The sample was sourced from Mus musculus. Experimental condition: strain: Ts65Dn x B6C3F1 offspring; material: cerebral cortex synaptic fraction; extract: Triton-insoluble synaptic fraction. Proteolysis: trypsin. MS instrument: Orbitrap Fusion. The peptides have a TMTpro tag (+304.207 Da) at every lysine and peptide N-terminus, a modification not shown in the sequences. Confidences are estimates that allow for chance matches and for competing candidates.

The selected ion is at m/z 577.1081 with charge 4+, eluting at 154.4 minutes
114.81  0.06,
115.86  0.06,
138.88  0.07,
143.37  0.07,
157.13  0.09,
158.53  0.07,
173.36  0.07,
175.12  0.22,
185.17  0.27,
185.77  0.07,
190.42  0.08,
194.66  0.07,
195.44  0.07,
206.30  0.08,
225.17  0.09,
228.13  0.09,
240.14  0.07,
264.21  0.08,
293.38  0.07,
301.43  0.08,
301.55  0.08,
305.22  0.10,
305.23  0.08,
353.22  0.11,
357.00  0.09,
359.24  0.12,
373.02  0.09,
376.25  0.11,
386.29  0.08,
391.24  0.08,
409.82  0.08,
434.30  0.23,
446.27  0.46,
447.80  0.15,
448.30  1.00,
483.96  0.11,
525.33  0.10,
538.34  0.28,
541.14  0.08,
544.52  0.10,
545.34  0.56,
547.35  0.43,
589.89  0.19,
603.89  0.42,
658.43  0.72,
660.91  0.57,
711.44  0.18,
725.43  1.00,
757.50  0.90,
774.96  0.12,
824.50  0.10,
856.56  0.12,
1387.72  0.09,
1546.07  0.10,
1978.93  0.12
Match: ASKPTLNEVVIVSAIR [99%]
Modifications: only the fixed ones; Calculated mass: 2304.4026 Da; Cleavages seen: 12 of 15; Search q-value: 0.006; Protein match: Acetyl-CoA acetyltransferase, mitochondrial (Acat1, Q8QZT1); Position in protein: 31-46; Measured neutral mass: 2304.403 Da; Peptide ends: one end was not made by the enzyme; Order not fixed by the main ion series: S2-K3, P4-T5, A14-I15
Assigned peaks:
y1: 175.12
internal LN: 228.13
cleaved tag: 305.22
y3: 359.24
b1: 376.25
y4: 446.27
b3++: 448.30
b5-H2O++: 538.34
y5: 545.34
b5++: 547.35
b6++: 603.89
y6: 658.43
b7++: 660.91
b8++: 725.43
y7: 757.50
b9++: 774.96
b10++: 824.50
y8: 856.56